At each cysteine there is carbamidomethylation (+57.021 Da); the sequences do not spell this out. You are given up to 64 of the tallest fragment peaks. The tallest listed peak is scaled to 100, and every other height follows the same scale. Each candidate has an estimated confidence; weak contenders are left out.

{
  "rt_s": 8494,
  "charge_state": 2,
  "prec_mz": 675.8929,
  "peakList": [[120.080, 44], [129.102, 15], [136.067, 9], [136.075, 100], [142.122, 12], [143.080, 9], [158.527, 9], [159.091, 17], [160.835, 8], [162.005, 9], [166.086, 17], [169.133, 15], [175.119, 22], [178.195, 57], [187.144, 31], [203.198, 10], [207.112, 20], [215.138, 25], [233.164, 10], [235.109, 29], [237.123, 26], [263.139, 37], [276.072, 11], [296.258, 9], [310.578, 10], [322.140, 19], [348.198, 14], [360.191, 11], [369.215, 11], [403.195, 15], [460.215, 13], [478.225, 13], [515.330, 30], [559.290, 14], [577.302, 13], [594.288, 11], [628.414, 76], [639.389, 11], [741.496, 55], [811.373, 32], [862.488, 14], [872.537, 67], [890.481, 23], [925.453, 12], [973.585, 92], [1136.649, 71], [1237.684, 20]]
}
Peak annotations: 136.075: imm. Y, 175.119: y1, 187.144: a2, 215.138: b2, 360.191: b3-H2O, 515.330: y4, 628.414: y5, 741.496: y6, 872.537: y7, 973.585: y8, 1136.649: y9, 1237.684: y10
Proposed sequence: LTYTMILNLLR, probability 99%
Mods: none
Formula: C62H107N15O16S
Theoretical neutral mass: 1349.7741 Da
Explained intensity: 50%
Backbone bonds with an ion: 8 of 10
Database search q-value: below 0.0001
Residues whose order the peaks leave open: N8-L10

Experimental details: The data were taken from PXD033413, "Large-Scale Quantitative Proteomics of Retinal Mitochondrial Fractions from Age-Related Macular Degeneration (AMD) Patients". Species sampled: Homo sapiens. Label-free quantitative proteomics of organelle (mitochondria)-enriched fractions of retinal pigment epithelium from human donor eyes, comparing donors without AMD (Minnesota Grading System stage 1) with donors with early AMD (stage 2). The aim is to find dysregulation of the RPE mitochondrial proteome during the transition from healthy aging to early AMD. The proteins were cleaved with trypsin. Recorded on Orbitrap Fusion Lumos.